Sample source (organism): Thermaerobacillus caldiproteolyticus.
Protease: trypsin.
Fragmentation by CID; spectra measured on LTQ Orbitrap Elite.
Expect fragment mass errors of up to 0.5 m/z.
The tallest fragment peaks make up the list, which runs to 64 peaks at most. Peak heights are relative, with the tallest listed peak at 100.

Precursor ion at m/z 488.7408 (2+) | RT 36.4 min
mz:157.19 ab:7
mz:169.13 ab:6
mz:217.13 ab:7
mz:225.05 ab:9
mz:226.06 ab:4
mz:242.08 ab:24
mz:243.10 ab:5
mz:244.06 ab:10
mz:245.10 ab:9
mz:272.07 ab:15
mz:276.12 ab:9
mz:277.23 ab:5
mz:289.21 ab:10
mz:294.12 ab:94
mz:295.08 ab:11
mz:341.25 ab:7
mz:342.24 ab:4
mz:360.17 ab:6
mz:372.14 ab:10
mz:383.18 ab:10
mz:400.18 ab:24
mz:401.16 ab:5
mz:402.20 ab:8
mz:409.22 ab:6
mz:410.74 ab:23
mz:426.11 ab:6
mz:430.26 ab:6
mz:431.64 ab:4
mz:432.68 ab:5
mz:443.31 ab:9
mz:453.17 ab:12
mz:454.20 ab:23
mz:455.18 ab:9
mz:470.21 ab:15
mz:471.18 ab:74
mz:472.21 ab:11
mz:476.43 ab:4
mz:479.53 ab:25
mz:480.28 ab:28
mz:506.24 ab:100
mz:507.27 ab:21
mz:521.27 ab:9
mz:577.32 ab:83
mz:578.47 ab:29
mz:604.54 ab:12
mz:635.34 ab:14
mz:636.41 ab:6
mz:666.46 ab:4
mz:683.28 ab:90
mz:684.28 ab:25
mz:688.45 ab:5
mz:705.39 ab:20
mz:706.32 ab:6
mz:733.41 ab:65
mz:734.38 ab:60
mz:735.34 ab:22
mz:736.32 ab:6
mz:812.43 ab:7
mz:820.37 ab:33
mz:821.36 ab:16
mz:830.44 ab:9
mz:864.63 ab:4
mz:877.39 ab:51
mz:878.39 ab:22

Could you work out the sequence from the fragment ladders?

The neutral mass is 975.467 Da for the 2+ precursor at m/z 488.7408.

The y-ion series, read from the C-terminus, with a start of 19.018 (water plus a proton):
y2 294.12: +275.10 = perhaps C(+57.02) + D, or F + K/Q, or K/Q + M(+15.99) (order unknown)
y3 409.22: +115.10 = D
y4 506.24: +97.02 = P
y5 577.32: +71.08 = A
y6 705.39: +128.07 = K/Q
y7 820.37: +114.98 = D
y8 877.39: +57.02 = G
From the last y ion up to MH+: 99.08 = V

From the N-terminus, the b series, with one proton (1.007) as its origin:
b 157.19: +156.18 = perhaps R, or G + V (order unknown)
b 272.07: +114.88 = D
b 400.18: +128.11 = K/Q
b 471.18: +71.00 = A
b 683.28: +212.10 = perhaps D + P, or L/I + V (order unknown)
b 830.44: +147.16 = F
From the last b ion up to MH+ less water: 128.02 = K/Q

Spectrum assigned to VGDQAPDFK (calc. 975.466 Da). The steps do not tell K from Q, so the letters chosen there are not shown by the ladders.

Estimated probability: 99%
Ions assigned:
294.12	y2
409.22	y3
506.24	y4
577.32	y5
289.21	y5^2+
705.39	y6
820.37	y7
410.74	y7^2+
877.39	y8
157.19	b2
272.07	b3
400.18	b4
471.18	b5
683.28	b7
830.44	b8
276.12	y2-H2O
383.18	b4-NH3
453.17	b5-H2O
454.20	b5-NH3
812.43	b8-H2O
244.06	a3
372.14	a4
401.16	b4 iso1
455.18	b5-NH3 iso1
472.21	b5 iso1
507.27	y4 iso1
578.47	y5 iso1
684.28	b7 iso1
706.32	y6 iso1
821.36	y7 iso1
878.39	y8 iso1